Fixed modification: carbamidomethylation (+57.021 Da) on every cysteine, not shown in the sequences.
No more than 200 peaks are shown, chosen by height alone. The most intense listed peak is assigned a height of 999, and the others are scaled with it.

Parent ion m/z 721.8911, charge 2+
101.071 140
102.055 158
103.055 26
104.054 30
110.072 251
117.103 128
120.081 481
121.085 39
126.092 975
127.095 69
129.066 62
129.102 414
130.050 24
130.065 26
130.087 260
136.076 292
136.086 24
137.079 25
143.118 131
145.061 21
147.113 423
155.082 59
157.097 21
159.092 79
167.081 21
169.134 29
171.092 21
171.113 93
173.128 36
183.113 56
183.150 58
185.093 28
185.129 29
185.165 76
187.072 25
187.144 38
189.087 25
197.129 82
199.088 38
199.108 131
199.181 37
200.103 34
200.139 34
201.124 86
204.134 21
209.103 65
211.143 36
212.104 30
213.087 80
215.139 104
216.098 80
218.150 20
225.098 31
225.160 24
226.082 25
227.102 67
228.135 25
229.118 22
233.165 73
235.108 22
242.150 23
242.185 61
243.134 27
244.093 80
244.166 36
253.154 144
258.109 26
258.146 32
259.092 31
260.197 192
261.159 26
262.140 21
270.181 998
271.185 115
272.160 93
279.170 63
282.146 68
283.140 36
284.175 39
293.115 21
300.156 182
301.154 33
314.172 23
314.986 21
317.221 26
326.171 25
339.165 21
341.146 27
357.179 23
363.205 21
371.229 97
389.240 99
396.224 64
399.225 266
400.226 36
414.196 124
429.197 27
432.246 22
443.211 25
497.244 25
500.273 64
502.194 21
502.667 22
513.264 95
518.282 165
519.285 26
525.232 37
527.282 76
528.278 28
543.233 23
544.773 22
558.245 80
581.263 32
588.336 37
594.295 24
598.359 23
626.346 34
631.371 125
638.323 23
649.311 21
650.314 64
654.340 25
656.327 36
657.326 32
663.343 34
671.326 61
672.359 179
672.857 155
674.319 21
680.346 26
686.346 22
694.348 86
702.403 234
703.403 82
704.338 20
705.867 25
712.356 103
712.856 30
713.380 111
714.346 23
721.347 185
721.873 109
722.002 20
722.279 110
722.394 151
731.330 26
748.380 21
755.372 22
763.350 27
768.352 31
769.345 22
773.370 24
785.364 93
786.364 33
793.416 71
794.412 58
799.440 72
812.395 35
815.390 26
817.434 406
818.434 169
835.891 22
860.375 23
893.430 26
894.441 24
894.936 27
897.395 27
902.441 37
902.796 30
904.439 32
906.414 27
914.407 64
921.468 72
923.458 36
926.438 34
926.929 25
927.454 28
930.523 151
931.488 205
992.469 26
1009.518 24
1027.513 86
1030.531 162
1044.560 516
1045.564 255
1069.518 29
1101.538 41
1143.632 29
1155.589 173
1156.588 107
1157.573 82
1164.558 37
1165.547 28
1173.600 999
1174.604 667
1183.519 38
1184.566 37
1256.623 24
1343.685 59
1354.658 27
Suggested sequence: [Acetyl]-VKENIDALEELK
Chance of being right: 70%
Other contenders: VK[Acetyl]ENIDALEELK (30%)
The peaks do not settle the modification site.
From protein: 4-hydroxyphenylpyruvate dioxygenase (HPD, P32754)
Residues: 310-321
Species: Homo sapiens
Observed mass: 1441.768 Da
Fragment matches for the leading candidate: 102.055 [immonium E], 129.102 [y1-H2O], 130.087 [y1-NH3], 147.113 [y1], 185.129 [AL internal], 187.072 [DA internal], 200.139 [NI-CO internal], 201.124 [ID-CO internal], 215.139 [LE-CO internal], 216.098 [EN-CO internal], 226.082 [EN-H2O internal], 228.135 [NI internal], 229.118 [ID internal], 242.185 [a2], 243.134 [LE internal], 244.093 [EN internal], 253.154 [b2-NH3], 258.146 [KE internal], 259.092 [EE internal], 260.197 [y2], 270.181 [b2], 271.185 [b2 isotope], 300.156 [IDA internal], 314.172 [ALE internal], 339.165 [ENI-H2O internal], 357.179 [ENI internal], 371.229 [a3], 389.240 [y3], 399.225 [b3], 400.226 [b3 isotope], 414.196 [NIDA internal], 429.197 [DALE internal], 443.211 [ALEE internal], 500.273 [y4-H2O], 513.264 [b4], 518.282 [y4], 519.285 [y4 isotope], 598.359 [a5], 626.346 [b5], 631.371 [y5], 702.403 [y6], 703.403 [y6 isotope], 713.380 [precursor-NH3++], 817.434 [y7], 818.434 [y7 isotope], 930.523 [y8], 1044.560 [y9], 1045.564 [y9 isotope], 1155.589 [y10-H2O], 1156.588 [y10-H2O isotope], 1173.600 [y10], 1174.604 [y10 isotope]

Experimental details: The sample was sourced from Homo sapiens. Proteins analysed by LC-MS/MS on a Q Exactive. Recorded for this sample: method: Q Exactive, LC-MS/MS. Digestion was done with trypsin. Fragmented using HCD.